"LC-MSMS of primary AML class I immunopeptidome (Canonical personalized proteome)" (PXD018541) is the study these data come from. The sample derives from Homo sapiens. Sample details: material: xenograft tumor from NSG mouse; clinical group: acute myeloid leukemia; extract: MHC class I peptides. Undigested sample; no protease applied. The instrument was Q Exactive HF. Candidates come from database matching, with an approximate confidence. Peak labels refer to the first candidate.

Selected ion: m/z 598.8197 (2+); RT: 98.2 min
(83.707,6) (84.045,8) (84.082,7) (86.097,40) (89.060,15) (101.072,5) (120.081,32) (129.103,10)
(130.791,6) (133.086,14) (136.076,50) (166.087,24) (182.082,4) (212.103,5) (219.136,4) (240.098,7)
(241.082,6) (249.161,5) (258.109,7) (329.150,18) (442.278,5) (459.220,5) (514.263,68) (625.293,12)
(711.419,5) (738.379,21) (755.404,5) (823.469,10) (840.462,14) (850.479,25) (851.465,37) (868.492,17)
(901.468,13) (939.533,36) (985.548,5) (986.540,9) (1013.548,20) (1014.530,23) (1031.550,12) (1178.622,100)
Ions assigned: immonium E-H2O at 84.045, immonium L/I at 86.097, a1 at 101.072, immonium F at 120.081, immonium Y at 136.076, y1 at 166.087, b2-H2O at 240.098, b2-NH3 at 241.082, b2 at 258.109, y2 at 329.150, internal-EVER at 514.263, b5-NH3 at 625.293, y5 at 711.419, b6-NH3 at 738.379, b6 at 755.404, y6 at 840.462, b7-H2O at 850.479, b7-NH3 at 851.465, b7 at 868.492, y7 at 939.533, b8-H2O at 1013.548, b8-NH3 at 1014.530, b8 at 1031.550
Peptide matches:
- QEVERILYF [99%]
Mods: none | Molecular formula: C56H85N13O16 | Precursor mass error: +0.9 ppm | Matched intensity: 69% | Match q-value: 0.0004 | Measured neutral mass: 1195.625 Da